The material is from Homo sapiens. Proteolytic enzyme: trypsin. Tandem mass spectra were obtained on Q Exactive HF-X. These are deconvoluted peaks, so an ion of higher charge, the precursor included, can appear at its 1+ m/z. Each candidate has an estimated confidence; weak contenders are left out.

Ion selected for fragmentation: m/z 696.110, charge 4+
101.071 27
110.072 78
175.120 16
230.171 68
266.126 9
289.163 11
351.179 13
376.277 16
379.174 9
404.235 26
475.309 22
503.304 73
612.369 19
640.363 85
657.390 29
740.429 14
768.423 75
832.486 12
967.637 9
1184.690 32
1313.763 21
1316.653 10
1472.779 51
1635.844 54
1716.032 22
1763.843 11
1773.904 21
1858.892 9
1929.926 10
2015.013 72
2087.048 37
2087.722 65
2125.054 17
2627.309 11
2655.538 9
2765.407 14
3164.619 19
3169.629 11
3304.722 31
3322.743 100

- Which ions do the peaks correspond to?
  101.071	Imm-Q
110.072	Imm-H
230.171	cleaved tag
266.126	int. HQ
376.277	y1
379.174	int. PGSH
404.235	b2
475.309	a3
503.304	b3
612.369	a4
640.363	b4
740.429	a5
768.423	b5
967.637	y4
1184.690	y6
1472.779	y8
1635.844	y9
2125.054	y14-NH3

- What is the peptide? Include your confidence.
  (+229.16)-SSVHQPGSHYC(+57.02)QGC(+57.02)AYK(+229.16)K(+229.16), firm